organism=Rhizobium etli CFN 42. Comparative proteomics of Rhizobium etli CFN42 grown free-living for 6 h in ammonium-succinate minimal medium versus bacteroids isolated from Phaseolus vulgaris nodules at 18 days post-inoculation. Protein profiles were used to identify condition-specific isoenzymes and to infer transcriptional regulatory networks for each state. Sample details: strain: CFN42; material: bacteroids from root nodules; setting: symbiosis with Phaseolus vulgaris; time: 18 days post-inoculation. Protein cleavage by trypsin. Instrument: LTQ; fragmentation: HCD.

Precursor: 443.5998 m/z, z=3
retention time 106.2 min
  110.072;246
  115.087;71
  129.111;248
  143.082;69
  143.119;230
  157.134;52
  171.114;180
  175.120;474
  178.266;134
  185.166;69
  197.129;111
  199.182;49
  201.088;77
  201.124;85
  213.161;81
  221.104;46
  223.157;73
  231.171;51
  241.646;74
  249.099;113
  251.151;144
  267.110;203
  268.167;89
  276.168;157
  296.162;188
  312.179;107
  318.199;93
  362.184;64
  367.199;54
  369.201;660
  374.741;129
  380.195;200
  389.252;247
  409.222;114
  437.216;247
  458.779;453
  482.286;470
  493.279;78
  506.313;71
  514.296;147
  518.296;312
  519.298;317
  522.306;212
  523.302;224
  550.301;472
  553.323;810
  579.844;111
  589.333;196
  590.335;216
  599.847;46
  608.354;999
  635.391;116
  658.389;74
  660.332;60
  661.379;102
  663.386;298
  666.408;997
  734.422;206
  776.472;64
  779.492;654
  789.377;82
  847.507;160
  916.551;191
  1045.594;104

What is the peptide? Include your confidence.
LGIEHLLALGHR - 99%

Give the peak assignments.
m/z 175.12: y1 +R
m/z 312.18: y2 +H
m/z 369.20: y3 +G
m/z 482.29: y4 +L
m/z 241.65: y4++
m/z 553.32: y5 +A
m/z 666.41: y6 +L
m/z 779.49: y7 +L
m/z 916.55: y8 +H
m/z 458.78: y8++
m/z 1045.59: y9 +E
m/z 523.30: y9++
m/z 579.84: y10++ +I
m/z 608.35: y11++ +G
m/z 171.11: b2 +LG
m/z 550.30: b5 +IEH
m/z 663.39: b6 +L
m/z 776.47: b7 +L
m/z 847.51: b8 +A
m/z 514.30: y9-H2O++
m/z 599.85: y11-NH3++
m/z 143.12: a2
m/z 522.31: a5
m/z 635.39: a6
m/z 223.16: int(HL-CO)
m/z 249.10: int(EH-H2O)
m/z 251.15: int(HL)
m/z 267.11: int(EH)
m/z 362.18: int(IEH-H2O)
m/z 380.20: int(IEH)
m/z 437.22: int(GIEH)
m/z 493.28: int(IEHL)
m/z 110.07: H immonium